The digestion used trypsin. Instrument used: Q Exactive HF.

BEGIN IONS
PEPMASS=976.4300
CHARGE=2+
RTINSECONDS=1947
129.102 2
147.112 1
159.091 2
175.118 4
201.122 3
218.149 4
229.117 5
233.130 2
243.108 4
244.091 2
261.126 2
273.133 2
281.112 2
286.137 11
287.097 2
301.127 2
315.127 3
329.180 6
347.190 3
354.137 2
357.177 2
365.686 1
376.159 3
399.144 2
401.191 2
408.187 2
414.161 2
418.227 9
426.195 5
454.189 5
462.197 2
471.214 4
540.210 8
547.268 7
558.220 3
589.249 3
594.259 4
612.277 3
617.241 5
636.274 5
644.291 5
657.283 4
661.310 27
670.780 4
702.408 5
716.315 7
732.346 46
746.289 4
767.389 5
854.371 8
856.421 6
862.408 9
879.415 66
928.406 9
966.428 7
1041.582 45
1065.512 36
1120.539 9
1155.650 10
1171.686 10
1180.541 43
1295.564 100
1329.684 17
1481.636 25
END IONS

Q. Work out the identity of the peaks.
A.
m/z 129.10: y1-H2O
m/z 147.11: y1
m/z 159.09: imm. W
m/z 201.12: a2
m/z 218.15: y2
m/z 229.12: b2
m/z 243.11: internal GAN
m/z 244.09: internal NE
m/z 273.13: internal NW-CO
m/z 286.14: b3
m/z 301.13: internal NW
m/z 315.13: internal ANE
m/z 329.18: y3-H2O
m/z 347.19: y3
m/z 357.18: b4
m/z 418.23: y4
m/z 454.19: b5-NH3
m/z 462.20: internal FANE
m/z 471.21: b5
m/z 547.27: y5
m/z 644.29: y6-NH3
m/z 661.31: y6
m/z 732.35: y7
m/z 879.42: y8
m/z 1065.51: y10
m/z 1180.54: y11
m/z 1295.56: y12
m/z 1481.64: y13

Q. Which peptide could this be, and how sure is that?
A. {"VEGANWDDSVFANEAEAK": "near certain, 99%"}

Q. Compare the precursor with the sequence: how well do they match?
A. The calculated m/z comes out at 976.4371, for an error of -7.2 ppm.

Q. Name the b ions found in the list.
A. b2, b3, b4 and b5.